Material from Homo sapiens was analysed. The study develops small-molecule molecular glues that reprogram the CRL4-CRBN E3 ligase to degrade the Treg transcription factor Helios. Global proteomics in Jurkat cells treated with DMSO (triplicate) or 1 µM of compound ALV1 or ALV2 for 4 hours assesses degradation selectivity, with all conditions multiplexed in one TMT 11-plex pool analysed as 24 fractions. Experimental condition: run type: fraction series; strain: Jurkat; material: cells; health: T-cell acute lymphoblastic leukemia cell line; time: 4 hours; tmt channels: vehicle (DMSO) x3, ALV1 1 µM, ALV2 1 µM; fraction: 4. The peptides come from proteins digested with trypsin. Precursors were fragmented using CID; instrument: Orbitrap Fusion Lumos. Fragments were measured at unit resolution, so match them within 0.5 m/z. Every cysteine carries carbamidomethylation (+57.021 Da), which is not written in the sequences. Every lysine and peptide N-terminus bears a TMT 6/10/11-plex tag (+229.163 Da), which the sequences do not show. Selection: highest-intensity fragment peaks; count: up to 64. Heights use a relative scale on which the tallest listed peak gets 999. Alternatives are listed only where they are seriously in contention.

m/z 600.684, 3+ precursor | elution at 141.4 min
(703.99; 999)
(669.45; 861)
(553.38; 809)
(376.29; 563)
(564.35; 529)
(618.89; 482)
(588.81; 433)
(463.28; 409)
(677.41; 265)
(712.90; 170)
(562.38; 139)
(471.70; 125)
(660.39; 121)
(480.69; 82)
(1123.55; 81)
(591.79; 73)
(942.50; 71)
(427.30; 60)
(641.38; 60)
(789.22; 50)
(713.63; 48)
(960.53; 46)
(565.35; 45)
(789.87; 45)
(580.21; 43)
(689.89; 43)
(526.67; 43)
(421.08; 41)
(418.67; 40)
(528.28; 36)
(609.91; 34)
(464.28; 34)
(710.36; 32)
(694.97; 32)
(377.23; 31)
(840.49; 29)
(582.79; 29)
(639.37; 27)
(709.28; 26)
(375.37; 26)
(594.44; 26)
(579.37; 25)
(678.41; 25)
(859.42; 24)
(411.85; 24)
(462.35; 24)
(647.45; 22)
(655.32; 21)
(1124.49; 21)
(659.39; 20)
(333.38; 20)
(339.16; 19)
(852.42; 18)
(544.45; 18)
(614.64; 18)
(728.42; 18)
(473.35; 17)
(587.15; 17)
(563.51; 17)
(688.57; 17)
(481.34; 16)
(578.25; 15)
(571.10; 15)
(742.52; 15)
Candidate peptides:
1. VGAAISMTYITSK, 0.99
Elemental formula: C75[13C]8H140N16[15N]2O23S; Protein match: Signal recognition particle receptor subunit alpha (SRPRA, P08240); Residues: 597-609; Protein's organism: Homo sapiens; Order not fixed by the main ion series: V1-A4
Peak identities: 376.29 (y1), 463.28 (y2), 564.35 (y3), 677.41 (y4), 840.49 (y5), 580.21 (y8^2+), 528.28 (b4), 641.38 (b5), 728.42 (b6), 859.42 (b7), 960.53 (b8), 480.69 (b8^2+), 1123.55 (b9), 562.38 (b9^2+), 618.89 (b10^2+), 669.45 (b11^2+), 712.90 (b12^2+), 659.39 (y4-H2O), 942.50 (b8-H2O), 553.38 (b9-H2O^2+), 703.99 (b12-H2O^2+), 471.70 (b8-H2O^2+ or y6^2+), 660.39 (y4-NH3 or b11-H2O^2+), 377.23 (y1 isotope), 464.28 (y2 isotope), 565.35 (y3 isotope), 678.41 (y4 isotope), 1124.49 (b9 isotope)